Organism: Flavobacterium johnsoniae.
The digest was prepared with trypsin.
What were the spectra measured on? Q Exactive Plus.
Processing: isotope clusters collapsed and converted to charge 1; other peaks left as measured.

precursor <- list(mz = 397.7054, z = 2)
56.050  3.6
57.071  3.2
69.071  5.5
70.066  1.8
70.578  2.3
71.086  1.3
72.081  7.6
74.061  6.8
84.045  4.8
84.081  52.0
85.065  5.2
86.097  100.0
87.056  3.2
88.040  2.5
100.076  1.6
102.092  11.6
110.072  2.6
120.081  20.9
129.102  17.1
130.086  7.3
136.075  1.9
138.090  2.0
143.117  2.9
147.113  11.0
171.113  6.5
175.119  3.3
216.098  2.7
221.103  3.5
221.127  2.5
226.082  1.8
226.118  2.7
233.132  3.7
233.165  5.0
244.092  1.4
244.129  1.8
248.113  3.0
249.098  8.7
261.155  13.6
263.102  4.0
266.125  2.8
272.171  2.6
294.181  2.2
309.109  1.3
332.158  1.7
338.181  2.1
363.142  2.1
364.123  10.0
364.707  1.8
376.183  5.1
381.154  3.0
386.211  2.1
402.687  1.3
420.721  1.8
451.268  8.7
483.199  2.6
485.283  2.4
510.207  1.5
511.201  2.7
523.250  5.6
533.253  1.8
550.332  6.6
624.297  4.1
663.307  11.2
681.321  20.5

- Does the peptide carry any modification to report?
  Nope.

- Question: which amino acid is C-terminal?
  Residue: lysine (K).

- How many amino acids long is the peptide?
  Number of residues: 7.

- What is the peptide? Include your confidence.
  IGTFDNK
Certainty: 0.99

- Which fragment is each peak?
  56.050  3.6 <unassigned>
57.071  3.2 <unassigned>
69.071  5.5 <unassigned>
70.066  1.8 <unassigned>
70.578  2.3 <unassigned>
71.086  1.3 <unassigned>
72.081  7.6 <unassigned>
74.061  6.8 <imm T>
84.045  4.8 <unassigned>
84.081  52.0 <imm K-NH3>
85.065  5.2 <unassigned>
86.097  100.0 <imm L/I>
87.056  3.2 <imm N>
88.040  2.5 <imm D>
100.076  1.6 <unassigned>
102.092  11.6 <unassigned>
110.072  2.6 <unassigned>
120.081  20.9 <imm F>
129.102  17.1 <y1-H2O>
130.086  7.3 <y1-NH3>
136.075  1.9 <unassigned>
138.090  2.0 <unassigned>
143.117  2.9 <a2>
147.113  11.0 <y1>
171.113  6.5 <b2>
175.119  3.3 <unassigned>
216.098  2.7 <unassigned>
221.103  3.5 <unassigned>
221.127  2.5 <unassigned>
226.082  1.8 <unassigned>
226.118  2.7 <unassigned>
233.132  3.7 <unassigned>
233.165  5.0 <unassigned>
244.092  1.4 <unassigned>
244.129  1.8 <y2-NH3>
248.113  3.0 <unassigned>
249.098  8.7 <unassigned>
261.155  13.6 <y2>
263.102  4.0 <int. FD>
266.125  2.8 <unassigned>
272.171  2.6 <unassigned>
294.181  2.2 <unassigned>
309.109  1.3 <unassigned>
332.158  1.7 <y6-H2O++>
338.181  2.1 <unassigned>
363.142  2.1 <unassigned>
364.123  10.0 <unassigned>
364.707  1.8 <unassigned>
376.183  5.1 <y3>
381.154  3.0 <unassigned>
386.211  2.1 <unassigned>
402.687  1.3 <unassigned>
420.721  1.8 <unassigned>
451.268  8.7 <unassigned>
483.199  2.6 <unassigned>
485.283  2.4 <unassigned>
510.207  1.5 <unassigned>
511.201  2.7 <unassigned>
523.250  5.6 <y4>
533.253  1.8 <unassigned>
550.332  6.6 <unassigned>
624.297  4.1 <y5>
663.307  11.2 <y6-H2O>
681.321  20.5 <y6>